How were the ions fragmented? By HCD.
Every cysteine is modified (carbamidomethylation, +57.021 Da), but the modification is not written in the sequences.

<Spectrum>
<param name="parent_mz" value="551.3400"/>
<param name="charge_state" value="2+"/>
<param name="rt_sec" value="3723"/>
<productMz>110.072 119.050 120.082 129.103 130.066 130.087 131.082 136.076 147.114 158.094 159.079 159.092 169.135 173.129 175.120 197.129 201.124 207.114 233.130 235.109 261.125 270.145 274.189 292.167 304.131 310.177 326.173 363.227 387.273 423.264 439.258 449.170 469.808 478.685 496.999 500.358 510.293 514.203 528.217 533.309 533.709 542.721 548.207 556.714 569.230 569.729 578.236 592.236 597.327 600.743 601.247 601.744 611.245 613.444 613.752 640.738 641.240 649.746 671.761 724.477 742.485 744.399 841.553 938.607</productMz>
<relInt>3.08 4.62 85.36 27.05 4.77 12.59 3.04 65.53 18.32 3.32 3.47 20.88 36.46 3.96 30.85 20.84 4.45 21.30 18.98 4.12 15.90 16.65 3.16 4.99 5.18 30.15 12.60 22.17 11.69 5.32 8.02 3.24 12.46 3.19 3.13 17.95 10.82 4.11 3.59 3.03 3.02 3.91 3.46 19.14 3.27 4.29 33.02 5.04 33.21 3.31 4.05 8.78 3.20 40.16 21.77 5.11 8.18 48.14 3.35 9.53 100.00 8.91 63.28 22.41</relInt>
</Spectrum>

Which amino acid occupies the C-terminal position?
R, that is, arginine.

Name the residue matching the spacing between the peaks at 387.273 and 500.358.
The two peaks differ by 113.085; this matches leucine or isoleucine (L/I), residue mass 113.084.

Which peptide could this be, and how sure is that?
  YPVELLLVR | 99%

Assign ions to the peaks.
  136.08 immonium Y
  158.09 y1-17
  169.14 internal-PV-28
  175.12 y1
  197.13 internal-PV
  233.13 a2
  261.13 b2
  274.19 y2
  326.17 internal-PVE
  387.27 y3
  439.26 internal-PVEL
  469.81 y8^2+
  500.36 y4
  613.44 y5
  724.48 y6-18
  742.49 y6
  841.55 y7
  938.61 y8

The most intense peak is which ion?
Ion y6 is the peak at m/z 742.485: the last 6 residues (ELLLVR), charge 1+.

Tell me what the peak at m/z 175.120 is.
The signal at m/z 175.120 corresponds to y1, namely the last residue (R), charge 1+.

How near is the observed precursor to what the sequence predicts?
The m/z should be 551.3370 in theory, so the error is +5.5 ppm.

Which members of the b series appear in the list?
b2.